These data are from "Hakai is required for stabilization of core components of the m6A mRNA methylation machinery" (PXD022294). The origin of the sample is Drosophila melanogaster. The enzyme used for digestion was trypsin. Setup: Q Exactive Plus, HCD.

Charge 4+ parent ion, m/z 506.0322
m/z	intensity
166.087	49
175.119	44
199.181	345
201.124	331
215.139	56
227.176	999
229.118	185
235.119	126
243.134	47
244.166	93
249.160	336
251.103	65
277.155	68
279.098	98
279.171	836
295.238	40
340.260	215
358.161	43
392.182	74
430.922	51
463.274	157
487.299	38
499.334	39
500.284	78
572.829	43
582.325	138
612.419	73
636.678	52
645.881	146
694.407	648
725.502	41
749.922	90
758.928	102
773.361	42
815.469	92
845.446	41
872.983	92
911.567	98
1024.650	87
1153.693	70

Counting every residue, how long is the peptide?
17 residues long.

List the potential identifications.
LYDLEPHELGELIRVPK
Reliability: near certain, 99%

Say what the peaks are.
internal-LI-CO 199.181; internal-DL-CO 201.124; internal-LE-CO 215.139; internal-LI 227.176; internal-DL 229.118; internal-PH 235.119; internal-LE 243.134; y2 244.166; a2 249.160; internal-YD-CO 251.103; b2 277.155; internal-YD 279.098; internal-DLE 358.161; b3 392.182; y11 3+ 430.922; y12 3+ 463.274; y4 499.334; y15 3+ 582.325; y5 612.419; y16 3+ 636.678; y11 2+ 645.881; y12 2+ 694.407; y6 725.502; y13-H2O 2+ 749.922; y13 2+ 758.928; y14 2+ 815.469; y15 2+ 872.983; y8 911.567; y9 1024.650; y10 1153.693

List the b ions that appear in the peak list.
b2 and b3.

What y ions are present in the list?
y2, y4, y5, y6, y8, y9, y10, y11, y12, y13, y14, y15 and y16.

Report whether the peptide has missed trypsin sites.
No cut occurred after R14, so the count is 1.

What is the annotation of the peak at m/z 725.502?
At m/z 725.502: y6, corresponding to the last 6 residues (LIRVPK), charge 1+.